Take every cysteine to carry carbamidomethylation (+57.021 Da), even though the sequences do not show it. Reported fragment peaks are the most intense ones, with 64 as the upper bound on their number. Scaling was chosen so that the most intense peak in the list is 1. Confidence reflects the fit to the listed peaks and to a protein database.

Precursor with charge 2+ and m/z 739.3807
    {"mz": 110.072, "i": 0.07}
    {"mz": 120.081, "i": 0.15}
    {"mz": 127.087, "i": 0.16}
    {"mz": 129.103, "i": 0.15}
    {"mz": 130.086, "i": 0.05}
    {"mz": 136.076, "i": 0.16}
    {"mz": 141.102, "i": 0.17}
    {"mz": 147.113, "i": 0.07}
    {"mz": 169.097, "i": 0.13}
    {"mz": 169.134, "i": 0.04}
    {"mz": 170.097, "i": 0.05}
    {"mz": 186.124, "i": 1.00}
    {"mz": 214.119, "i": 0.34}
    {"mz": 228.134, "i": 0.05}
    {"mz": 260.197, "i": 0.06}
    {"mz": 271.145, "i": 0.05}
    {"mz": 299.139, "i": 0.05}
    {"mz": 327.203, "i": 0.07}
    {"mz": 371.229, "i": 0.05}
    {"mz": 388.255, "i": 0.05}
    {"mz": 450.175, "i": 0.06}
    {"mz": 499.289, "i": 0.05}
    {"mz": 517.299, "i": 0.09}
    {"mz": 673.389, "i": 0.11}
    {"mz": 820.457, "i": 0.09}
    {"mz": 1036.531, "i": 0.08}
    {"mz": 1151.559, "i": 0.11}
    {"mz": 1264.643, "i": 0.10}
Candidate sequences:
1. NVLDSEFGVEQLK, high
Mods: none | Molecular formula: C65H104N16O23 | Calculated monoisotopic mass: 1476.7460 Da | Intensity explained: 73% | Bond coverage: 9 of 12 | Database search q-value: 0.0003 | Protein: 1-alkyl-2-acetylglycerophosphocholine esterase (PLA2G7, A0A9L0S6X4) | Observed mass: 1476.747 Da | Order taken from the database: N1-V2, S5-E6, G8-V9
Peak labels: Imm-F (120.081); y1-18 (129.103); y1-17 (130.086); y1 (147.113); a2 (186.124); b2 (214.119); y2 (260.197); b3 (327.203); y3-17 (371.229); y3 (388.255); y4-18 (499.289); y4 (517.299); y6 (673.389); y7 (820.457); y9 (1036.531); y10 (1151.559); y11 (1264.643)

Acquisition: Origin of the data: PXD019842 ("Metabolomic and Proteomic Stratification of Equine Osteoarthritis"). Biological source: Equus caballus. The sample: material: synovial fluid; extract: ProteoMiner depleted. Protein digestion was performed with trypsin. MS instrument: Q Exactive.